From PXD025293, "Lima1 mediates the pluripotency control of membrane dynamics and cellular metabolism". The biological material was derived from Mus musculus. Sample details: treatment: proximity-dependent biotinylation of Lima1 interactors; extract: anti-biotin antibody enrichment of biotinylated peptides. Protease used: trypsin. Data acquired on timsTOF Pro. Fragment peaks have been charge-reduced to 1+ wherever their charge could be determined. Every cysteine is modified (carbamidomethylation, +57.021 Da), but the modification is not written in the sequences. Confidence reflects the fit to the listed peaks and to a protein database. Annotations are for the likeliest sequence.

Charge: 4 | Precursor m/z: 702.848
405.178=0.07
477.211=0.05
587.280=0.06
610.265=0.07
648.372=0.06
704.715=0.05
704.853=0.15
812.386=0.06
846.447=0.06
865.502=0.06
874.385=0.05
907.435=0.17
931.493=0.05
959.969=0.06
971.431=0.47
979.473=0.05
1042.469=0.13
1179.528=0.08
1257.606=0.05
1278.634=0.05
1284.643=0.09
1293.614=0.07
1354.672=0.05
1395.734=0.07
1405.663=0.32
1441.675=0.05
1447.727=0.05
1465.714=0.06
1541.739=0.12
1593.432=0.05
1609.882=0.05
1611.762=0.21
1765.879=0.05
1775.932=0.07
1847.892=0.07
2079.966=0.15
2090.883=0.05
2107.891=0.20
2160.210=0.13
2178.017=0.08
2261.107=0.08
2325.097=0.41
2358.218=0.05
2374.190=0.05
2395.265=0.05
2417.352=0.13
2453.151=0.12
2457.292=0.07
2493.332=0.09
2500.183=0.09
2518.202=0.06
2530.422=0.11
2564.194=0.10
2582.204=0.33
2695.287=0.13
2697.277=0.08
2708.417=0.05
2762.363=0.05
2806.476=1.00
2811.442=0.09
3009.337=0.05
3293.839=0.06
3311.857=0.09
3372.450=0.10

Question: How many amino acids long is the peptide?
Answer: 24 amino acid residues.

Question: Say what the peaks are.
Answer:
mz,ion
610.265,y5
874.385,y7
971.431,y8
1042.469,y9
1179.528,y10
1847.892,y16
959.969,y17^2
2178.017,y19
2325.097,y20
2453.151,y21
2582.204,y22
2695.287,y23
907.435,y8-CH4SO
477.211,y8-H2O^2
2261.107,y20-CH4SO
2518.202,y22-CH4SO
2564.194,y22-H2O
405.178,internal EQF

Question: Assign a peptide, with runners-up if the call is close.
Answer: LLEQFVCAHTGIIFHAPYTGVCM[+15.9949]K [99%]

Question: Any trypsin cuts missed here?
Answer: Zero.

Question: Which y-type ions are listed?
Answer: y5, y7, y8, y9, y10, y16, y17, y19, y20, y21, y22 and y23.

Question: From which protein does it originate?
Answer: Small ribosomal subunit protein mS40 (Mrps18b, Q99N84), residues 120 to 143.